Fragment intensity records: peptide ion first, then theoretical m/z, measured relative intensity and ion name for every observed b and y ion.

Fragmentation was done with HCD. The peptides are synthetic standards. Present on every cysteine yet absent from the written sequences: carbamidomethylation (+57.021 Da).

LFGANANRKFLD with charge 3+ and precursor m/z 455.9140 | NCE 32
134.045 14 y1
247.129 24 y2
261.160 21 b2
432.240 10 y7(2+)
486.772 22 b9(2+)
489.262 21 y8(2+)
522.292 9 y4
524.780 22 y9(2+)
553.291 100 y10(2+)
560.307 15 b10(2+)
626.825 67 y11(2+)
678.393 5 y5
792.436 28 y6
863.473 30 y7
977.516 29 y8
1048.553 8 y9
1105.575 12 y10

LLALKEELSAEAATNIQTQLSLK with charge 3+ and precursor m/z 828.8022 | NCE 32
147.113 50 y1
227.175 100 b2
260.197 28 y2
298.213 49 b3
347.229 51 y3
411.297 24 b4
460.313 47 y4
534.819 22 b10(2+)
599.340 69 b11(2+)
634.858 35 b12(2+)
689.419 61 y6
797.477 32 b7
817.478 85 y7
930.562 44 y8
1044.605 70 y9
1068.630 34 b10
1145.652 49 y10
1216.690 38 y11

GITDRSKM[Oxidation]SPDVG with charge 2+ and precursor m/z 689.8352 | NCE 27
171.113 8 b2
175.108 3 y2
272.160 3 b3
290.135 1 y3
387.187 29 y4
474.219 13 y5
496.745 18 y9(2+)
543.289 6 b5
545.271 6 b10(2+)
554.259 2 y10(2+)
602.785 100 b11(2+)
604.782 12 y11(2+)
621.255 3 y6
630.321 6 b6
652.319 84 b12(2+)
661.324 4 y12(2+)
749.350 1 y7
758.416 15 b7
836.382 2 y8
905.451 12 b8
992.483 18 y9
1107.510 2 y10
1208.558 4 y11

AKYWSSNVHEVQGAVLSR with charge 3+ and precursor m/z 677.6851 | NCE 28
175.119 3 y1
200.139 42 b2
262.151 4 y2
363.203 20 b3
375.235 5 y3
474.303 4 y4
537.262 9 b9(2+)
545.341 3 y5
548.299 12 y10(2+)
549.282 7 b4
597.833 1 y11(2+)
601.783 19 b10(2+)
602.362 19 y6
636.314 1 b5
651.317 10 b11(2+)
698.371 15 y13(2+)
715.347 7 b12(2+)
730.421 22 y7
741.887 45 y14(2+)
779.376 3 b14(2+)
829.489 21 y8
834.926 60 y15(2+)
916.458 100 y16(2+)
936.457 4 b8
958.532 19 y9
1073.516 1 b9
1095.591 15 y10
1202.559 1 b10

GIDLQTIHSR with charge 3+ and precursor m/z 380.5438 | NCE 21
171.113 16 b2
175.119 1 y1
200.109 1 y3(2+)
256.651 1 y4(2+)
262.151 6 y2
286.140 4 b3
307.174 2 y5(2+)
371.204 14 y6(2+)
399.210 13 y3
427.746 15 y7(2+)
485.259 100 y8(2+)
512.294 7 y4
541.801 1 y9(2+)
613.342 19 y5
741.400 9 y6
741.414 9 b7

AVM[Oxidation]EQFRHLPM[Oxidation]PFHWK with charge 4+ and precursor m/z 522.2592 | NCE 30
147.113 28 y1
171.113 50 b2
333.192 28 y2
357.690 6 y5(2+)
470.251 18 y3
479.734 90 y7(2+)
508.243 6 b8(2+)
564.785 15 b9(2+)
590.296 8 y13(3+)
617.319 6 y4
639.308 100 y14(3+)
672.331 22 y15(3+)
714.372 73 y5
756.390 7 y11(2+)
820.419 7 y12(2+)
958.458 43 y14(2+)
958.460 43 y7